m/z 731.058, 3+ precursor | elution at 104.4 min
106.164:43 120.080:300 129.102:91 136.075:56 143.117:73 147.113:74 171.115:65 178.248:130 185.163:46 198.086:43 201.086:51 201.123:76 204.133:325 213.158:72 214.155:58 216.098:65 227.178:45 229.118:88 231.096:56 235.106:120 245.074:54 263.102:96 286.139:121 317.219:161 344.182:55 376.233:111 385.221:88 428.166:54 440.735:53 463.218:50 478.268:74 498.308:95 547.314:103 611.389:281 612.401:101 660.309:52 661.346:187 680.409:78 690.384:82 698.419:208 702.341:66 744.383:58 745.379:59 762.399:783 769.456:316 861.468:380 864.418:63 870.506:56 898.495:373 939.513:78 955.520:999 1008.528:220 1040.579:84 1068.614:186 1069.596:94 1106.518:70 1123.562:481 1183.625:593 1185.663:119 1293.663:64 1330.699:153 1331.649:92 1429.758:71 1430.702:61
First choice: RIDLLSAEGIDFVTNTEIGK
Estimated probability: 0.99
Modified residues: none
Elemental formula: C96H159N25O33
Calculated mass: 2190.1532 Da
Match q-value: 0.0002
Measured neutral mass: 2190.152 Da
Ion assignments:
147.113,y1+
204.133,y2+
317.219,y3+
547.314,y5+
661.346,y6+
762.399,y7+
861.468,y8+
1008.528,y9+
1123.562,y10+
1293.663,y12+
385.221,b3+
498.308,b4+
611.389,b5+
698.419,b6+
769.456,b7+
898.495,b8+
955.520,b9+
478.268,b9++
1068.614,b10+
1183.625,b11+
1330.699,b12+
1429.758,b13+
129.102,y1-H2O+
744.383,y7-H2O+
745.379,y7-NH3+
1106.518,y10-NH3+
680.409,b6-H2O+
376.233,b7-H2O++
870.506,a8+
143.117,int(GI-CO)
171.115,int(GI)
198.086,int(TN-H2O)
201.086,int(AE)
201.123,int(LS)
216.098,int(TN)
229.118,int(ID)
231.096,int(TE)
235.106,int(DF-CO)
263.102,int(DF)
286.139,int(GID)
344.182,int(TEI)
463.218,int(DFVT)
120.080,Imm-F

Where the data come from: The sample: organism: Saccharomyces cerevisiae. Protease used: trypsin. Ion dissociation was performed by HCD.